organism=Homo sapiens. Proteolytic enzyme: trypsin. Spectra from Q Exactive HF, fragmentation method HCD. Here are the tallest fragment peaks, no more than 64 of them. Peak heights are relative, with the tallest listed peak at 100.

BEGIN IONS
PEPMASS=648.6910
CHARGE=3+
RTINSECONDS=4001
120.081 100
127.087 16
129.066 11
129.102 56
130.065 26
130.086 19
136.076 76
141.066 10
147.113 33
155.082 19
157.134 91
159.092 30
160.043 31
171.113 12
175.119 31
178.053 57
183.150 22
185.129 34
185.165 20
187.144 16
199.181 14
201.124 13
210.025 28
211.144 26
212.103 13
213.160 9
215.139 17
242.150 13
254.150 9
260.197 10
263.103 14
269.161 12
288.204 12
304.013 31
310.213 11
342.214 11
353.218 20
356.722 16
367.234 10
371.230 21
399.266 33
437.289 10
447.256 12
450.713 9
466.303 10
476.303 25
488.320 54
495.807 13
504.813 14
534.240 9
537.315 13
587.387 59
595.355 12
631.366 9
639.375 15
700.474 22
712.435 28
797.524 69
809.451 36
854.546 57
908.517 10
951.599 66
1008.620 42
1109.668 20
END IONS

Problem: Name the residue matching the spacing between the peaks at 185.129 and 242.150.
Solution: The two peaks differ by 57.021; this matches glycine (G), residue mass 57.021.

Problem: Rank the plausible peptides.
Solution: ALGGASGGYTTGPGPLVSLLR - very strong, 99%

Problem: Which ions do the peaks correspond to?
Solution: int GP-CO at 127.087; int GA at 129.066; Y immonium at 136.076; int GP at 155.082; a2 at 157.134; int LG at 171.113; y1 at 175.119; int PL-CO at 183.150; b2 at 185.129; int LV-CO at 185.165; int SL at 201.124; int PL at 211.144; int GPG at 212.103; int LV at 213.160; b3 at 242.150; y2 at 288.204; int PLV at 310.213; int GPLV at 367.234; y7^2 at 399.266; y9^2 at 476.303; y4 at 488.320; y10-H2O^2 at 495.807; y10^2 at 504.813; y5 at 587.387; y6 at 700.474; y7 at 797.524; y8 at 854.546; y9 at 951.599; y10 at 1008.620; y11 at 1109.668

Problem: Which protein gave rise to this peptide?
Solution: 2-amino-3-ketobutyrate coenzyme A ligase, mitochondrial (GCAT, O75600), residues 266 to 286.

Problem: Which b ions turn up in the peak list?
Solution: b2 and b3.

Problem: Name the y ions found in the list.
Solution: y1, y2, y4, y5, y6, y7, y8, y9, y10 and y11.

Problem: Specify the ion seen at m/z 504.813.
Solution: Peak m/z 504.813 -> y10^2: the last 10 residues (GPGPLVSLLR), charge 2+.